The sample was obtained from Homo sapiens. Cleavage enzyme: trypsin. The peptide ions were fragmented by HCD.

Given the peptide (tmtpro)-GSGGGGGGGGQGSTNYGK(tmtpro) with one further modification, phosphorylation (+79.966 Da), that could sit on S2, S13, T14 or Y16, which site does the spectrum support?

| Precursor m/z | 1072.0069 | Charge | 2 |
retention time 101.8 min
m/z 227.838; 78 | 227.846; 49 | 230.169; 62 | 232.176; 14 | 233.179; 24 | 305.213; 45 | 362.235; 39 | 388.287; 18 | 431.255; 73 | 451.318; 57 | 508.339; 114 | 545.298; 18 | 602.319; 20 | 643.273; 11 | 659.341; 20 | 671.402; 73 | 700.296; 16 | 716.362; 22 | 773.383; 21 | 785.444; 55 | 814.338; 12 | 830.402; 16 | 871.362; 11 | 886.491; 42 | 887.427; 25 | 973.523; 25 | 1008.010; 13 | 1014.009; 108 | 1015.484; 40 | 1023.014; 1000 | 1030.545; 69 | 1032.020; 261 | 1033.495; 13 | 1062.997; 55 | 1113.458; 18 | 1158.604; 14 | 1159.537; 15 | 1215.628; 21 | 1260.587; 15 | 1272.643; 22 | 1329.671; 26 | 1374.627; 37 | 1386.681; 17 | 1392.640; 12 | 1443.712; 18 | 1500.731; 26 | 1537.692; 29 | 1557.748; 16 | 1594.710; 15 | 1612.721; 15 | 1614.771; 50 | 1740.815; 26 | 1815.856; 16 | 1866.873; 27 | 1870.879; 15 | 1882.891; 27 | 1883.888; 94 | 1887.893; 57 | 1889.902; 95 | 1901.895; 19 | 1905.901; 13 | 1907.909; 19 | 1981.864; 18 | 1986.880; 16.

y7 at 1030.545, y14 at 1500.731 and y16 at 1614.771 will fit S2 but will not fit S13. Compatible with y5 at 886.491, y7 at 1030.545 and y16 at 1614.771: S2. Not compatible: T14. y3 at 671.402, y4 at 785.444 and y7 at 1030.545: consistent with S2, not with Y16. The modification resides on S2; written in full, (tmtpro)-GS(ph)GGGGGGGGQGSTNYGK(tmtpro).

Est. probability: 99%
Peak assignments: 305.213: intact tag | 362.235: b1 | 431.255: b2-H3PO4 | 451.318: y1 | 508.339: y2 | 545.298: b4-H3PO4 | 602.319: b5-H3PO4 | 643.273: b4 | 659.341: b6-H3PO4 | 671.402: y3 | 700.296: b5 | 716.362: b7-H3PO4 | 773.383: b8-H3PO4 | 785.444: y4 | 814.338: b7 | 830.402: b9-H3PO4 | 871.362: b8 | 886.491: y5 | 887.427: b10-H3PO4 | 973.523: y6 | 1015.484: b11-H3PO4 | 1023.014: p-H3PO4²⁺ | 1030.545: y7 | 1062.997: p-H2O²⁺ | 1113.458: b11 | 1158.604: y8 | 1159.537: b13-H3PO4 | 1215.628: y9 | 1260.587: b14-H3PO4 | 1272.643: y10 | 1329.671: y11 | 1374.627: b15-H3PO4 | 1386.681: y12 | 1443.712: y13 | 1500.731: y14 | 1537.692: b16-H3PO4 | 1557.748: y15 | 1594.710: b17-H3PO4 | 1614.771: y16